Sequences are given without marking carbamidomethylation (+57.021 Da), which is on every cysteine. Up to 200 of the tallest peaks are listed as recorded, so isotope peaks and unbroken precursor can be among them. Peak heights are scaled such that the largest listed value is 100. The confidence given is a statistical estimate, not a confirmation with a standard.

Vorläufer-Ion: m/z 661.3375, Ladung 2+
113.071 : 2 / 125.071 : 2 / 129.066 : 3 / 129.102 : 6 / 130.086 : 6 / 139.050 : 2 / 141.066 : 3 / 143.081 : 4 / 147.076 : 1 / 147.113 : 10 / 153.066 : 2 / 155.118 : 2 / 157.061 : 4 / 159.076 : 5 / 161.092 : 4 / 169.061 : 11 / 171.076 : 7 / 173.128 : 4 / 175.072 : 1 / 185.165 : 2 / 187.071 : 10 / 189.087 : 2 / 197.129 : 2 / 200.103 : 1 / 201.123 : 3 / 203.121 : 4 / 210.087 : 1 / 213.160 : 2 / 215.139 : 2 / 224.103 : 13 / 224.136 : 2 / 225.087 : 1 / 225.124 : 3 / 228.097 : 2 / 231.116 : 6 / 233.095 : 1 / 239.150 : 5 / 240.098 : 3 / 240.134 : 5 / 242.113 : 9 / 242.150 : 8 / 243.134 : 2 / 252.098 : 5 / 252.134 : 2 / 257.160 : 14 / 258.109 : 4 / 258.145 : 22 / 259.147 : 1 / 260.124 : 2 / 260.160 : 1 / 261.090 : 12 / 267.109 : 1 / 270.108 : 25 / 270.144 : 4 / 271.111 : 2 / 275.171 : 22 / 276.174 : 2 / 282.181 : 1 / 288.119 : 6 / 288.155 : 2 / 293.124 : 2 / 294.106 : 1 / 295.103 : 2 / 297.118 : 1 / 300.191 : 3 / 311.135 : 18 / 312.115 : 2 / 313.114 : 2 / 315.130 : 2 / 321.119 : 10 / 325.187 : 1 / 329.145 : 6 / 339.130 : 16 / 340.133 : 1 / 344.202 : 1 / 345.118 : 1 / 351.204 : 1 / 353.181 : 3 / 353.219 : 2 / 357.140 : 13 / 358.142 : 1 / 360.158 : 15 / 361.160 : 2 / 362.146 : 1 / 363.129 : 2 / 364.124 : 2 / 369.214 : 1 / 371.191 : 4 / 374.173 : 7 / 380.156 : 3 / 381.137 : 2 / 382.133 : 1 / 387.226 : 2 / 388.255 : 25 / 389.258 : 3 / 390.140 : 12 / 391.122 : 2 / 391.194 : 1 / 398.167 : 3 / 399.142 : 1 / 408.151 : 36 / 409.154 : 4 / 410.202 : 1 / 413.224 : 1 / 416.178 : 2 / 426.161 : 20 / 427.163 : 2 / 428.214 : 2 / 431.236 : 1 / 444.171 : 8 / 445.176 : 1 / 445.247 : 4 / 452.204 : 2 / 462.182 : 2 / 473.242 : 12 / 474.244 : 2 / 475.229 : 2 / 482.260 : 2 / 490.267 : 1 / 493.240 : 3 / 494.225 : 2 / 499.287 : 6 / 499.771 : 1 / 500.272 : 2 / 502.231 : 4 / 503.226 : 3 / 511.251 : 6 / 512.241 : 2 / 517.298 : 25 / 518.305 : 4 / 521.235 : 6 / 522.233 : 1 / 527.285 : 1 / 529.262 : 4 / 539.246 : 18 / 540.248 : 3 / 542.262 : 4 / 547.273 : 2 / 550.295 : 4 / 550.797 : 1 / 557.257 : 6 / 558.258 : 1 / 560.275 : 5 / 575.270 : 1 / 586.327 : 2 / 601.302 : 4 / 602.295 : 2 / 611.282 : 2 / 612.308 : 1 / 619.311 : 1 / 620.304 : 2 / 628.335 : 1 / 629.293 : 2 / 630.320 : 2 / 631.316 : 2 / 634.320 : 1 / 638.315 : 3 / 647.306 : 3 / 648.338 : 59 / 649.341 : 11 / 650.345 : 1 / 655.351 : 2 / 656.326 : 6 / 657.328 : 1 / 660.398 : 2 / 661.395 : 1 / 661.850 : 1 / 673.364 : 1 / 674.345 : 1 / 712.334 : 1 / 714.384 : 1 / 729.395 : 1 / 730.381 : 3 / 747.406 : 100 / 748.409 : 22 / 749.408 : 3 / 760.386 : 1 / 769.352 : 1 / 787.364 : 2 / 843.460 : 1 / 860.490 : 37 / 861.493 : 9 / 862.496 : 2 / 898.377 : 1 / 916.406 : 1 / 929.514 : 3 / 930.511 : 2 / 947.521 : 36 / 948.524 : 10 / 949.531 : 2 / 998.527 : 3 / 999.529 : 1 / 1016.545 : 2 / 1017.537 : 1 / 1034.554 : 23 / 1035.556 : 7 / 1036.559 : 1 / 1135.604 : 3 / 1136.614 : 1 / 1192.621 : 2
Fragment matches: 147.113 (y1), 275.171 (y2), 388.255 (y3), 517.298 (y4), 648.338 (y5), 747.406 (y6), 860.490 (y7), 947.521 (y8), 1034.554 (y9), 1135.604 (y10), 1192.621 (y11), 187.071 (b2), 288.119 (b3), 462.182 (b5), 575.270 (b6), 129.102 (y1-H2O), 130.086 (y1-NH3), 257.160 (y2-H2O), 258.145 (y2-NH3), 499.287 (y4-H2O), 500.272 (y4-NH3), 631.316 (y5-NH3), 729.395 (y6-H2O), 730.381 (y6-NH3), 843.460 (y7-NH3), 929.514 (y8-H2O), 1016.545 (y9-H2O), 169.061 (b2-H2O), 270.108 (b3-H2O), 357.140 (b4-H2O), 444.171 (b5-H2O), 557.257 (b6-H2O), 656.326 (b7-H2O), 787.364 (b8-H2O), 916.406 (b9-H2O), 159.076 (a2), 260.124 (a3), 547.273 (a6), 147.076 (int(SS-CO)), 157.061 (int(SS-H2O)), 161.092 (int(TS-CO)), 171.076 (int(TS-H2O)), 173.128 (int(SI-CO)), 175.072 (int(SS)), 185.165 (int(IV-CO)), 189.087 (int(TS)), 201.123 (int(SI)), 203.121 (int(VM-CO)), 213.160 (int(IV)), 215.139 (int(EI-CO)), 225.124 (int(EI-H2O)), 231.116 (int(VM)), 233.095 (int(ME-CO)), 242.150 (int(IQ)), 243.134 (int(EI)), 261.090 (int(ME)), 270.144 (int(SSI-H2O)), 282.181 (int(SIV-H2O)), 288.155 (int(SSI)), 300.191 (int(SIV)), 344.202 (int(IVM)), 353.181 (int(EIQ-H2O)), 360.158 (int(VME)), 371.191 (int(EIQ)), 374.173 (int(MEI)), 387.226 (int(SSIV)), 473.242 (int(IVME)), 502.231 (int(MEIQ)), 259.147 (y2-NH3 13C), 271.111 (b3-H2O 13C), 276.174 (y2 13C), 358.142 (b4-H2O 13C), 361.160 (int(VME) 13C), 389.258 (y3 13C), 445.176 (b5-H2O 13C), 474.244 (int(IVME) 13C), 518.305 (y4 13C), 558.258 (b6-H2O 13C), 649.341 (y5 13C), 650.345 (y5 13C2), 657.328 (b7-H2O 13C), 748.409 (y6 13C), 749.408 (y6 13C2), 861.493 (y7 13C), 862.496 (y7 13C2), 930.511 (y8-H2O 13C), 948.524 (y8 13C), 949.531 (y8 13C2), 1035.556 (y9 13C), 1036.559 (y9 13C2), 1136.614 (y10 13C)
Likeliest peptide: EGTSSIVMEIQK
Conf.: secure, 99%
Modified residues: none
Elemental formula: C55H96N14O21S
Calculated mass: 1320.6595 Da
Precursor mass error: +0.7 ppm
Backbone bonds with an ion: 11 of 11
Source protein: Transcription initiation factor TFIID subunit 7-like (TAF7L, Q5H9L4)
Residues: 385-396
Protein's organism: Homo sapiens
Observed mass: 1320.660 Da
Residues the ladder does not order: none

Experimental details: The specimen is from Homo sapiens. The spectra were recorded with HCD fragmentation.